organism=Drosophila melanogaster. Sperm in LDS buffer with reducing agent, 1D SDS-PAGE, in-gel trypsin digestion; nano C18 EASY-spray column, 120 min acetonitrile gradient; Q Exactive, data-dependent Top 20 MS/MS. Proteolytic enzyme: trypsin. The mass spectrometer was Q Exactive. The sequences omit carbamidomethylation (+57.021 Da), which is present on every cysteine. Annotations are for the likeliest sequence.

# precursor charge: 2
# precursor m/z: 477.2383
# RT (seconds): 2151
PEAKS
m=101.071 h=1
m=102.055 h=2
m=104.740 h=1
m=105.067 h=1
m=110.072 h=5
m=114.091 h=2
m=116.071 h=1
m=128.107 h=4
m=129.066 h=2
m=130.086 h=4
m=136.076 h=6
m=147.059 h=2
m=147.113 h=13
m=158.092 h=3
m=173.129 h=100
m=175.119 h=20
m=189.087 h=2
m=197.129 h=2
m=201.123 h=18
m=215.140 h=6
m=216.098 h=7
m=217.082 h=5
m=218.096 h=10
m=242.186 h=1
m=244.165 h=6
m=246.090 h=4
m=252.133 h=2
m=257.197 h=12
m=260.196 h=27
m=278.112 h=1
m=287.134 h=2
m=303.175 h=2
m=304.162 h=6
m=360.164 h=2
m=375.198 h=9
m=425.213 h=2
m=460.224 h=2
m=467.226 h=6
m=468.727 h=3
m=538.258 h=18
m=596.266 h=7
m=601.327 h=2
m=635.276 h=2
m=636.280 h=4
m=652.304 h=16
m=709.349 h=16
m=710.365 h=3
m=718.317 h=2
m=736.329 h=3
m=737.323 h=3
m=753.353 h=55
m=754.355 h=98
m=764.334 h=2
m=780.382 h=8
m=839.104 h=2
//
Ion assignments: 175.119 y1; 304.162 y2; 375.198 y3; 538.258 y4; 652.304 y5; 753.353 y6; 201.123 b2; 158.092 y1-17; 287.134 y2-17; 635.276 y5-17; 736.329 y6-17; 173.129 a2; 468.727 p-17^2; 197.129 internal-IT-18; 215.140 internal-IT; 216.098 internal-TN; 278.112 internal-NY; 102.055 immonium E; 136.076 immonium Y
Proposed sequence: SITNYAER, 99%
PTMs: none | Formula: C40H64N12O15 | Mass error: +0.7 ppm | Explained intensity: 51% | Cleavages seen: 6 of 7 | Neutral mass: 952.462 Da | Stretches of unproven order: S1-I2